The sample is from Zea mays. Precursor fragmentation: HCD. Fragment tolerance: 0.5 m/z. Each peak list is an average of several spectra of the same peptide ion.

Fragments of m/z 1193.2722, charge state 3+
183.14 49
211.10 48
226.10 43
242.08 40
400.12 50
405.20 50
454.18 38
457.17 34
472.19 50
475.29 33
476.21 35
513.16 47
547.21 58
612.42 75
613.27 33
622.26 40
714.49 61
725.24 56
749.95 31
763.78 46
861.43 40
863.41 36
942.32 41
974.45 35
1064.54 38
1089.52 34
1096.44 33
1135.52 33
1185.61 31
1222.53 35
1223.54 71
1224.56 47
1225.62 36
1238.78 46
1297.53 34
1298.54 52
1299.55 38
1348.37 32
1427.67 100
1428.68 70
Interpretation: YDGSYEQVLETQIAGAIIQAPQLDINTVAAGGGSK [highly likely, 90%]
What each peak is:
405.20,y5
476.21,y6
547.21,y7
861.43,y10
974.45,y11
1089.52,y12
1427.67,y15
714.49,y15(2+)
749.95,y16(2+)
942.32,b8
1428.68,y15 isotope